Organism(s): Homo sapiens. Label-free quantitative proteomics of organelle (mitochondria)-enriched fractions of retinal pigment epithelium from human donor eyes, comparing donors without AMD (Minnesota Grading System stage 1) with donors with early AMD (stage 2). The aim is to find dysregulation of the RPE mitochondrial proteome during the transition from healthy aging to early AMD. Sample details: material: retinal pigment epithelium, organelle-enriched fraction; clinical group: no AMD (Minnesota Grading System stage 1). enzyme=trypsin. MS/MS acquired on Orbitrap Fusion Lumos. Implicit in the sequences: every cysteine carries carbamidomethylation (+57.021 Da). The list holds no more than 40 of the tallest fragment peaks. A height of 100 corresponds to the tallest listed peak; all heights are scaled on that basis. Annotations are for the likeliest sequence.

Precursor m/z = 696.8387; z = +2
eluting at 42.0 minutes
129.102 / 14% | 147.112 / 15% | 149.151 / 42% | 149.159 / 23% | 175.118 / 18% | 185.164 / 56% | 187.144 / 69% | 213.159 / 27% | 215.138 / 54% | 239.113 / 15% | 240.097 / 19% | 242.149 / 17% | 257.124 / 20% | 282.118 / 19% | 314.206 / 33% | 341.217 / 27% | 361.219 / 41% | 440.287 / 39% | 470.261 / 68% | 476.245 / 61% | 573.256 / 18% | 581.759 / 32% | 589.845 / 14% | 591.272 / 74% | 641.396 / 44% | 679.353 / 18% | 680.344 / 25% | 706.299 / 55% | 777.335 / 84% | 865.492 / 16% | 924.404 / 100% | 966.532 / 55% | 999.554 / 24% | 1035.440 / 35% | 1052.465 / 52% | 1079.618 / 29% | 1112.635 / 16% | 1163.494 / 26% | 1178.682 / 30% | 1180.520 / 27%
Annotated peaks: 924.404: y8; 777.335: y7; 591.272: y5; 476.245: y4; 185.164: a2; 706.299: y6; 1052.465: y9; 361.219: y3; 1035.440: y9-NH3; 581.759: y10-H2O²⁺; 213.159: b2; 341.217: b3; 1180.520: y10; 1163.494: y10-NH3; 257.124: internal-QQ; 573.256: y5-H2O; 175.118: y1; 242.149: internal-LQ
Matches:
1. VLQQFADN[Deamidated]DVSR, probability 0.99
Mods: deamidation on N8 | Chemical formula: C59H93N17O22 | Calculated monoisotopic mass: 1391.6681 Da | Mass error: -3.8 ppm | Bonds covered: 9 of 11 | From protein: Peroxisomal multifunctional enzyme type 2 (HSD17B4, P51659) | Location: 544-555 | Species: Homo sapiens | Observed mass: 1391.663 Da | Residues whose order the peaks leave open: V1-L2, V10-S11